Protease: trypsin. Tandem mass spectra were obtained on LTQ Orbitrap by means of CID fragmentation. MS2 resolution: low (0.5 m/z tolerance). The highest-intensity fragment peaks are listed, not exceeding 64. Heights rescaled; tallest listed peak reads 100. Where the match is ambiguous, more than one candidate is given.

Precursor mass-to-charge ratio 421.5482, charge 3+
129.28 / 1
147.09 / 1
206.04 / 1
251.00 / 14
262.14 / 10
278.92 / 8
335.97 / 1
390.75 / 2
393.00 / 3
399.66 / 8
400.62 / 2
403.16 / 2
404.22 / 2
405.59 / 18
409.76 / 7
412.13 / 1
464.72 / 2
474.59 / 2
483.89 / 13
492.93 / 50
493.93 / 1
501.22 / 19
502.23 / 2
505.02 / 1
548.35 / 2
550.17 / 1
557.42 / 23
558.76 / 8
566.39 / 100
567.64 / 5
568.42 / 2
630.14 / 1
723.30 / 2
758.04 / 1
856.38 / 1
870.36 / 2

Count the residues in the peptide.
Peptide length = 10 residues.

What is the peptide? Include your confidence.
MFGFFKKDDK [99%]

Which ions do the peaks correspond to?
262.14 = y2 | 390.75 = y6^2 | 492.93 = y8^2 | 566.39 = y9^2 | 278.92 = b2 | 501.22 = b8^2 | 558.76 = b9^2 | 483.89 = y8-H2O^2 | 557.42 = y9-H2O^2 | 251.00 = a2

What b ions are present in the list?
b2, b8 and b9.

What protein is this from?
PTS system glucose-specific IIA component (C8U37_105127, A0A2T5IN44), residues 1 to 10.

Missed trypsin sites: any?
2, namely after K6 and K7.